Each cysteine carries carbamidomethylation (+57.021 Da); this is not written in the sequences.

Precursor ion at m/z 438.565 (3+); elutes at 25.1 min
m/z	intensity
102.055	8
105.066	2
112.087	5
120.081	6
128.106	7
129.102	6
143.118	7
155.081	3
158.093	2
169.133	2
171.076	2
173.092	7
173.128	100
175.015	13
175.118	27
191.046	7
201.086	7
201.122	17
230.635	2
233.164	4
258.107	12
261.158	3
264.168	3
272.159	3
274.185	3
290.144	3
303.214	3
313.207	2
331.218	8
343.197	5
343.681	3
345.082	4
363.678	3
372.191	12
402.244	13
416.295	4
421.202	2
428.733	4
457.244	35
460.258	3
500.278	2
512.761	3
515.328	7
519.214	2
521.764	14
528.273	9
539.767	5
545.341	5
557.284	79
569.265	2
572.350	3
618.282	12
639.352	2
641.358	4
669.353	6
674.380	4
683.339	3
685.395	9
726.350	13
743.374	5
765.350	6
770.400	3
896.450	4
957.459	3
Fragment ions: 102.055 -> immonium E, 112.087 -> immonium R-NH3, 155.081 -> internal-GP, 158.093 -> y1-NH3, 173.092 -> internal-AE-CO, 173.128 -> a2, 175.118 -> y1, 201.086 -> internal-AE, 201.122 -> b2, 230.635 -> y3 2+, 258.107 -> internal-AEG, 272.159 -> b3, 313.207 -> y2-H2O, 331.218 -> y2, 343.681 -> y5 2+, 363.678 -> y6-NH3 2+, 372.191 -> y6 2+, 428.733 -> y7 2+, 457.244 -> y8 2+, 460.258 -> y3, 512.761 -> y9-H2O 2+, 521.764 -> y9 2+, 557.284 -> y10 2+, 726.350 -> y6-NH3, 743.374 -> y6, 896.450 -> y8-NH3
Best hit: SIAEGIGPEERR
Match confidence: very strong
Modifications: none | Calculated monoisotopic mass: 1312.6735 Da | Intensity explained: 67% | Bonds covered: 9 of 11 | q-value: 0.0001 | Source protein: Gem-associated protein 4 (GEMIN4, P57678) | Stretches of unproven order: S1-I2, P8-E9

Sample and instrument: Organism: Homo sapiens. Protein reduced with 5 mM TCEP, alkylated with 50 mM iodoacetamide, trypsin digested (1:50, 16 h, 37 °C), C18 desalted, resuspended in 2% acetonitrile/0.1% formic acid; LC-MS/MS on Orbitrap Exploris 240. Cleavage enzyme: trypsin. Note that the data were acquired on Orbitrap Exploris 240 with HCD fragmentation.